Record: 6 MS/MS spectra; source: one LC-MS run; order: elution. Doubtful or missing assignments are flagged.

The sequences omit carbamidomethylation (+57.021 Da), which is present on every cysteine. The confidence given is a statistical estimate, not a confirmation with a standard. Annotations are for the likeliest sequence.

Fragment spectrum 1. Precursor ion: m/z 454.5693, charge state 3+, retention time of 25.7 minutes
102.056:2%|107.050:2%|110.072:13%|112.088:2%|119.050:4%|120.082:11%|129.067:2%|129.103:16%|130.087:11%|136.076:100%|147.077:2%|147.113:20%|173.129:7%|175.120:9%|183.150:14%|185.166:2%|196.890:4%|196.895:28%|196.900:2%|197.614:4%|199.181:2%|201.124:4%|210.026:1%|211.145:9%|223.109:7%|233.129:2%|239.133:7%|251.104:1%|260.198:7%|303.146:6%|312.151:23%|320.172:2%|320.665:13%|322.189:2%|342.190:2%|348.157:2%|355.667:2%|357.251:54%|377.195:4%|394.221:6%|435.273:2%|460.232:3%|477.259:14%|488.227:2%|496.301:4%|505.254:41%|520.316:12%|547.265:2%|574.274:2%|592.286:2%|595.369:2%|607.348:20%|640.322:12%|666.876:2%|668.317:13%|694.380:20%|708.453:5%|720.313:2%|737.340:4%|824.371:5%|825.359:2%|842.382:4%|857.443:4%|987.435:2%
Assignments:
m/z 147.113: y1
m/z 260.198: y2
m/z 357.251: y3
m/z 520.316: y4
m/z 607.348: y5
m/z 694.380: y6
m/z 857.443: y7
m/z 320.172: b2
m/z 377.195: b3
m/z 505.254: b4
m/z 668.317: b5
m/z 842.382: b7
m/z 129.103: y1-H2O
m/z 130.087: y1-NH3
m/z 303.146: b2-NH3
m/z 488.227: b4-NH3
m/z 737.340: b6-H2O
m/z 824.371: b7-H2O
m/z 825.359: b7-NH3
m/z 987.435: b8-H2O
m/z 477.259: a4
m/z 640.322: a5
m/z 183.150: int. PI-CO
m/z 211.145: int. PI
m/z 223.109: int. YS-CO
m/z 251.104: int. YS
m/z 342.190: int. RGQ
m/z 348.157: int. SYP
m/z 112.088: immonium R-NH3
m/z 136.076: immonium Y
Matches:
#1 YRGQYSSYPIK (prob. 0.99)
Chemical formula: C63H92N16O18
Backbone bonds with an ion: 9 of 10

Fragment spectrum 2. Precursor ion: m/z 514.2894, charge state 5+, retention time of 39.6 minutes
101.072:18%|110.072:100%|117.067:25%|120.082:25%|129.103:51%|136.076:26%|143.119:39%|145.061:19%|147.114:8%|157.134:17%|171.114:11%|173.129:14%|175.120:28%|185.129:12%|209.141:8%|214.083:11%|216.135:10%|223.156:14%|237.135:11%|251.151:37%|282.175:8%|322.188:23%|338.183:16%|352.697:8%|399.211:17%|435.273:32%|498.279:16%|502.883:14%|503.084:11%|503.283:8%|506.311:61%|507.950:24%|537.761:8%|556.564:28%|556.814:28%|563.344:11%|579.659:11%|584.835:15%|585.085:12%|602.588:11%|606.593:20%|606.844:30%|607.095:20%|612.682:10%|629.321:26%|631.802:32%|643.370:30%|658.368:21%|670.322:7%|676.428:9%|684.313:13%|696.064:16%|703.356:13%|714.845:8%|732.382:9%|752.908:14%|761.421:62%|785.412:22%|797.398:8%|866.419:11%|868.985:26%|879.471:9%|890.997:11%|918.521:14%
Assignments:
m/z 175.120: y1
m/z 435.273: y3
m/z 506.311: y4
m/z 643.370: y5
m/z 322.188: y5++
m/z 761.421: y13++
m/z 507.950: y13+++
m/z 868.985: y15++
m/z 579.659: y15+++
m/z 918.521: y16++
m/z 612.682: y16+++
m/z 658.368: y17+++
m/z 696.064: y18+++
m/z 502.883: y22^5
m/z 145.061: b2
m/z 732.382: b7
m/z 752.908: y13-NH3++
m/z 214.083: b3-H2O
m/z 117.067: a2
m/z 209.141: int. HV-CO
m/z 216.135: int. SK
m/z 223.156: int. LH-CO
m/z 237.135: int. HV
m/z 251.151: int. LH
m/z 338.183: int. SLH
m/z 101.072: immonium Q
m/z 110.072: immonium H
m/z 120.082: immonium F
m/z 503.084: y22^5 iso1
m/z 503.283: y22^5 iso2
Matches:
#1 GSSLHLHVSKPPREGTLQHAFLR (prob. 0.90)
Chemical formula: C114H183N37O31
Backbone bonds with an ion: 11 of 22

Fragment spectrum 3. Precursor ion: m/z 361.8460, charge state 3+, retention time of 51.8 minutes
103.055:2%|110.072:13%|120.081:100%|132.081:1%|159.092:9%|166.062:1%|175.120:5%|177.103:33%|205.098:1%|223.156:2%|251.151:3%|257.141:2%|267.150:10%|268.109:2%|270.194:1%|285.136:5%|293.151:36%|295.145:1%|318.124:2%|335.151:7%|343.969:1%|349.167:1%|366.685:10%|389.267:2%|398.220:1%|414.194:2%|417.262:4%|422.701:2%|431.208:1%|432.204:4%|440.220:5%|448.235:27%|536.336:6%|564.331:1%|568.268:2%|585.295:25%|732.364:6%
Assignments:
m/z 175.120: y1
m/z 335.151: y2
m/z 448.235: y3
m/z 585.295: y4
m/z 293.151: y4++
m/z 732.364: y5
m/z 366.685: y5++
m/z 440.220: y6++
m/z 205.098: b2
m/z 318.124: y2-NH3
m/z 431.208: y3-NH3
m/z 568.268: y4-NH3
m/z 177.103: a2
m/z 223.156: int. HL-CO
m/z 251.151: int. HL
m/z 257.141: int. FH-CO
m/z 267.150: int. FF-CO
m/z 285.136: int. FH
m/z 295.145: int. FF
m/z 398.220: int. FHL
m/z 432.204: int. FFH
m/z 110.072: immonium H
m/z 120.081: immonium F
Matches:
#1 GFFFHLCR (prob. 0.99)
Chemical formula: C52H70N14O10S
Backbone bonds with an ion: 6 of 7

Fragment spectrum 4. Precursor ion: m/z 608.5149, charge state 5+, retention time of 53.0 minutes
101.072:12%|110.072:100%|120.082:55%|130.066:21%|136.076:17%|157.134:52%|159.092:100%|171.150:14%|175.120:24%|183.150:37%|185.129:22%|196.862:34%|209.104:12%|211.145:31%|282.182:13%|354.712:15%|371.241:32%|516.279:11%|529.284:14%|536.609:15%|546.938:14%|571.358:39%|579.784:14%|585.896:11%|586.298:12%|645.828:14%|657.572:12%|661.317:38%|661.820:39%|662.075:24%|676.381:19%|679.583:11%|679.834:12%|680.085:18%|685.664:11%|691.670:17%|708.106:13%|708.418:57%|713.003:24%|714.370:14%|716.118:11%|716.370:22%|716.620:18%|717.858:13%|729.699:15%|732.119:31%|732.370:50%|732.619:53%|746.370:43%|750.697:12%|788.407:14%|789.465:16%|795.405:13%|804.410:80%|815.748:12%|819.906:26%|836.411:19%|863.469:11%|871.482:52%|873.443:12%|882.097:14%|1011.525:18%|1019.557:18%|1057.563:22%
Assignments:
m/z 175.120: y1
m/z 371.241: y3
m/z 571.358: y5
m/z 708.418: y6
m/z 354.712: y6++
m/z 871.482: y7
m/z 1057.563: y8
m/z 529.284: y8++
m/z 804.410: y13++
m/z 536.609: y13+++
m/z 713.003: y17+++
m/z 750.697: y18+++
m/z 836.411: y21+++
m/z 882.097: y22+++
m/z 585.896: y25^5
m/z 211.145: b2
m/z 676.381: b7
m/z 789.465: b8
m/z 716.370: b13++
m/z 795.405: y13-H2O++
m/z 183.150: a2
m/z 157.134: int. LA-CO
m/z 185.129: int. LA
m/z 209.104: int. AH
m/z 282.182: int. PLA
m/z 110.072: immonium H
m/z 136.076: immonium Y
m/z 159.092: immonium W
Matches:
#1 LPLAHGSLLM[+15.9949]MNHPTNTHWYHSLPVR (prob. 0.55)
#2 LPLAHGSLLMM[+15.9949]NHPTNTHWYHSLPVR (prob. 0.45)
The fragments leave the site open.

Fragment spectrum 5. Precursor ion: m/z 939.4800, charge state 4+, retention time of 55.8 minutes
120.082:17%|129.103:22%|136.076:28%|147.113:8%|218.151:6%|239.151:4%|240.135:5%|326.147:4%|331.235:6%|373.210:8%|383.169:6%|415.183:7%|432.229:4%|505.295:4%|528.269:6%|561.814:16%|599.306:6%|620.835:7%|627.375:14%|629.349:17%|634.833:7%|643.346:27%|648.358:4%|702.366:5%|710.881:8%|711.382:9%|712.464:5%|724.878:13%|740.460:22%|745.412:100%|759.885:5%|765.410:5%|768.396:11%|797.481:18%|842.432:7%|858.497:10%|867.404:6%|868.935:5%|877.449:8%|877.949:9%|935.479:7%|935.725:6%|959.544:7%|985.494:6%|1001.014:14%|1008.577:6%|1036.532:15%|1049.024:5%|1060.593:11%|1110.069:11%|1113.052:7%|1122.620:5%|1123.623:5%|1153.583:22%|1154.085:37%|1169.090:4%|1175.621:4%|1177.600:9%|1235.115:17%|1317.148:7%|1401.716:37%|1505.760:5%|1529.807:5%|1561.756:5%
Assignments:
m/z 147.113: y1
m/z 218.151: y2
m/z 331.235: y3
m/z 648.358: y6
m/z 745.412: y7
m/z 373.210: y7++
m/z 858.497: y8
m/z 959.544: y9
m/z 1060.593: y10
m/z 1175.621: y11
m/z 1401.716: y13
m/z 1529.807: y14
m/z 765.410: y14++
m/z 1001.014: y18++
m/z 1036.532: y19++
m/z 1110.069: y20++
m/z 1153.583: y21++
m/z 1235.115: y22++
m/z 627.375: b5
m/z 740.460: b6
m/z 797.481: b7
m/z 1008.577: b9
m/z 1122.620: b10
m/z 561.814: b10++
m/z 643.346: b11++
m/z 724.878: b12++
m/z 768.396: b13++
m/z 877.449: b15++
m/z 1049.024: b18++
m/z 1113.052: b19++
m/z 129.103: y1-H2O
m/z 634.833: b11-NH3++
m/z 759.885: b13-NH3++
m/z 868.935: b15-NH3++
m/z 712.464: a6
m/z 326.147: int. PNN
m/z 383.169: int. GPNN
m/z 415.183: int. PSTE
m/z 528.269: int. PSTEL
m/z 599.306: int. PSTELA
m/z 120.082: immonium F
m/z 136.076: immonium Y
m/z 877.949: b15++ iso1
m/z 1123.623: b10 iso1
m/z 1154.085: y21++ iso1
Matches:
#1 KRGWVLGPNNYYSFASQQQKPEDTTIPSTELAK selected as M+1 (prob. 0.90)
Chemical formula: C168H257N45O53
Backbone bonds with an ion: 22 of 32

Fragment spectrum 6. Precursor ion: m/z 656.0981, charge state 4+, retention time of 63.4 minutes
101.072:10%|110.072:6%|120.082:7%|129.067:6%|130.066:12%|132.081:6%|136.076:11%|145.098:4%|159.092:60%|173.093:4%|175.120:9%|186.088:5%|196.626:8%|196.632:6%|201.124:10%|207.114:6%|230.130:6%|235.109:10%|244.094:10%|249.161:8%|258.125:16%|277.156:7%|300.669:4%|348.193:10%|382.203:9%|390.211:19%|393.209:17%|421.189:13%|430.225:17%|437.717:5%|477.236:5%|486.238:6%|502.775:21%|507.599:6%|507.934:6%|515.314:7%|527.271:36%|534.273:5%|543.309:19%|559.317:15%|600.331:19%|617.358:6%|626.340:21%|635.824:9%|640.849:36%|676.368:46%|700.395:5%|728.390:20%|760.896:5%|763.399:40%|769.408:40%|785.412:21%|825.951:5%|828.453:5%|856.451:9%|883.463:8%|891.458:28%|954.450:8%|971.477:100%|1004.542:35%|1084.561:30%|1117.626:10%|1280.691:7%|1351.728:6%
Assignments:
m/z 175.120: y1
m/z 390.211: y3
m/z 527.271: y4
m/z 626.340: y5
m/z 763.399: y6
m/z 382.203: y6++
m/z 891.458: y7
m/z 1004.542: y8
m/z 502.775: y8++
m/z 1117.626: y9
m/z 559.317: y9++
m/z 1280.691: y10
m/z 640.849: y10++
m/z 1351.728: y11
m/z 676.368: y11++
m/z 769.408: y12++
m/z 825.951: y13++
m/z 883.463: y14++
m/z 430.225: b3
m/z 543.309: b4
m/z 600.331: b5
m/z 300.669: b5++
m/z 728.390: b6
m/z 785.412: b7
m/z 393.209: b7++
m/z 856.451: b8
m/z 971.477: b9
m/z 486.238: b9++
m/z 1084.561: b10
m/z 635.824: b11++
m/z 437.717: y7-NH3++
m/z 760.896: y12-NH3++
m/z 954.450: b9-NH3
m/z 477.236: b9-H2O++
m/z 534.273: b10-NH3++
m/z 515.314: a4
m/z 700.395: a6
m/z 828.453: a8
m/z 129.067: int. GA
m/z 186.088: int. GQ
m/z 207.114: int. AY-CO
m/z 230.130: int. WA-CO
m/z 235.109: int. AY
m/z 244.094: int. GAD
m/z 249.161: int. YI-CO
m/z 258.125: int. WA
m/z 277.156: int. YI
m/z 348.193: int. AYI
m/z 421.189: int. WAY
m/z 101.072: immonium Q
m/z 110.072: immonium H
m/z 136.076: immonium Y
m/z 159.092: immonium W
Matches:
#1 RLCLGQGADIWAYILQHVHSQR (prob. 0.99)
Chemical formula: C116H181N37O31S
Backbone bonds with an ion: 18 of 21

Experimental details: This sample is of Homo sapiens origin. Recorded for this sample: strain: HEK293; material: cells; fraction: 13. Proteins were digested with trypsin. The spectra were recorded with HCD fragmentation.